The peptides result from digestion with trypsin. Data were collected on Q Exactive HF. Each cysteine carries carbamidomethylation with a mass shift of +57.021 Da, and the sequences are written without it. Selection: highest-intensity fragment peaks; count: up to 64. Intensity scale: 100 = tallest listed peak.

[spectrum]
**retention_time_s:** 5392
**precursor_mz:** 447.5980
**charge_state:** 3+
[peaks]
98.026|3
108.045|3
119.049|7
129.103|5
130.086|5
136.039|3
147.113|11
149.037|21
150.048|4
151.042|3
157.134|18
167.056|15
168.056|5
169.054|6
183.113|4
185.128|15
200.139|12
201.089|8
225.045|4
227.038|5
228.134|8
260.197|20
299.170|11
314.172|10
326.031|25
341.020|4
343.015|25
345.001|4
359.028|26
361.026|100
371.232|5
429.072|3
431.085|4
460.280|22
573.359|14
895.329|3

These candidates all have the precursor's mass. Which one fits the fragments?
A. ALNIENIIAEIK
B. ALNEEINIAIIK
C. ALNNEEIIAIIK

ALNIENIIAEIK, labeled A. Matched b and y ion counts: 6 for A, 4 for B and 4 for C.

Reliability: 0.99
Peaks accounted for:
m/z 129.10: y1-H2O
m/z 130.09: y1-NH3
m/z 147.11: y1
m/z 157.13: a2
m/z 185.13: b2
m/z 260.20: y2
m/z 299.17: b3
m/z 314.17: int(IAE)
m/z 371.23: y3-H2O
m/z 460.28: y4
m/z 573.36: y5